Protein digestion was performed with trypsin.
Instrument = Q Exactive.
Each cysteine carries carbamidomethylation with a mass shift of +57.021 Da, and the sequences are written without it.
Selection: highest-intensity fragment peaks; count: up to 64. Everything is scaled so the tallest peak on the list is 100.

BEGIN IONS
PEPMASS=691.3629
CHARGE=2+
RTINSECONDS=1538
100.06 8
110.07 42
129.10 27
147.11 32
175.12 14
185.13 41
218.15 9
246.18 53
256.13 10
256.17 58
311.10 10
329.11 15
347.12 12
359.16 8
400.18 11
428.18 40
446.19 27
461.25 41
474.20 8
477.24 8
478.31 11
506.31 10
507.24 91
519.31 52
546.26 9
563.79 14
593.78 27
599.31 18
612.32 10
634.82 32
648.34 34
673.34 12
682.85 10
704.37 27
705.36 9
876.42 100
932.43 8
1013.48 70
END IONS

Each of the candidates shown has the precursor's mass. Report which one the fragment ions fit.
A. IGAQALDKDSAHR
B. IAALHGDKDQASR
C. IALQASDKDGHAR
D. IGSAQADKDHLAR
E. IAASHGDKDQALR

Candidate B. Tally of matched b and y ions: 2 for A, 12 for B, 4 for C, 2 for D and 6 for E.

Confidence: secure, 99%
Ions assigned:
- immonium H, 110.07
- y_1, 175.12
- b_2, 185.13
- b_3, 256.17
- int. DKD, 359.16
- y_4, 461.25
- a_5, 478.31
- b_5, 506.31
- y_9++, 507.24
- y_10++, 563.79
- y_11++, 599.31
- y_12++, 634.82
- p-NH3++, 682.85
- y_6, 704.37
- y_8, 876.42
- y_9, 1013.48